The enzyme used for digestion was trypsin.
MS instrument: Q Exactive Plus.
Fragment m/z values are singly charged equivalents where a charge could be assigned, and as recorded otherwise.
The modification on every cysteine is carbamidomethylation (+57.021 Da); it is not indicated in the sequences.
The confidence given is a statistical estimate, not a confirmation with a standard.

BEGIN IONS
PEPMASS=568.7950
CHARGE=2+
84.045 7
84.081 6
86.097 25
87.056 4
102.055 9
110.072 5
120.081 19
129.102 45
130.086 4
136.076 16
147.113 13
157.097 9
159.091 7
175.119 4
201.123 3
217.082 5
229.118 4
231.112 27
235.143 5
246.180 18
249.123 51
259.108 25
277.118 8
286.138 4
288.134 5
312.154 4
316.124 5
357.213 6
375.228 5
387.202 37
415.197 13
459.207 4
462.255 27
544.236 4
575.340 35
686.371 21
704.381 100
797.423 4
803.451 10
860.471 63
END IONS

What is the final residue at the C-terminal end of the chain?
It is lysine (K).

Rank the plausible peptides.
EFGVELSEVK (confidence 0.99)

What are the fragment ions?
84.045: Imm-E-H2O, 84.081: Imm-K-NH3, 86.097: Imm-L/I, 102.055: a1, 120.081: Imm-F, 129.102: y1-H2O, 130.086: y1-NH3, 147.113: y1, 157.097: internal-GV, 201.123: internal-LS, 217.082: internal-SE, 229.118: internal-VE, 246.180: y2, 249.123: a2, 259.108: b2-H2O, 277.118: b2, 286.138: internal-GVE, 357.213: y3-H2O, 375.228: y3, 415.197: b4-H2O, 459.207: internal-ELSE, 462.255: y4, 544.236: b5-H2O, 575.340: y5, 686.371: y6-H2O, 704.381: y6, 803.451: y7, 860.471: y8

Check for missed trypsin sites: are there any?
Zero.

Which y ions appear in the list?
y1, y2, y3, y4, y5, y6, y7 and y8.